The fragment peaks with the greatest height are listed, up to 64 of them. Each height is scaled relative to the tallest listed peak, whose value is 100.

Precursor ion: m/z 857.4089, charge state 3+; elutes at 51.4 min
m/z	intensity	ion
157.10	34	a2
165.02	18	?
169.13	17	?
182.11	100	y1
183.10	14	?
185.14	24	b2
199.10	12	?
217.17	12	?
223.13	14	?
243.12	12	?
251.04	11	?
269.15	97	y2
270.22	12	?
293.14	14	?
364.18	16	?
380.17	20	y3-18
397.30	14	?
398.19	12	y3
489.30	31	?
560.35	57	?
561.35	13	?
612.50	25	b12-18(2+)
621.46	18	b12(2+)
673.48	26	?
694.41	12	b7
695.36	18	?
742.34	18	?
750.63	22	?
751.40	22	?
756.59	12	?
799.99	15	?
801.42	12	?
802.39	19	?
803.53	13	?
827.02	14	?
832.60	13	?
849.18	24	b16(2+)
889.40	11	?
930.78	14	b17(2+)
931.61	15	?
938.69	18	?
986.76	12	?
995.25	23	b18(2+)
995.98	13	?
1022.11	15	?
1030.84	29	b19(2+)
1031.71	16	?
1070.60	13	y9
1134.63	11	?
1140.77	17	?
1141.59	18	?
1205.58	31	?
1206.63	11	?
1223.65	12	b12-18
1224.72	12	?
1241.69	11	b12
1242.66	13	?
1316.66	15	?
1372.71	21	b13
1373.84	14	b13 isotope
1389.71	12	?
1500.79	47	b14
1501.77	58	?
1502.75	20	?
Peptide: AISATHIGPYETMQPVYEAIESY
Assignment confidence: 99%
Mods: none | Chemical formula: C116H172N26O38S | Mass error: +0.1 ppm | Cleavages seen: 12 of 22 | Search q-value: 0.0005 | Source protein: Transcription activator effector binding (Ccel_3263, B8I0Z6) | Species: Ruminiclostridium cellulolyticum

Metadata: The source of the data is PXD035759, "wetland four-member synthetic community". Sample details: organism: Ruminiclostridium cellulolyticum + Desulfovibrio vulgaris + Methanospirillum hungatei + Methanosaeta concilii; strain: H10 + Hildenborough + JF-1 + GP6; material: cells (quad-culture cell pellet); medium: modified VM medium with 10 g/L cellulose. Digest: trypsin. MS2 spectra: HCD, acquired on LTQ Orbitrap Elite. Expect fragment mass errors of up to 0.5 m/z.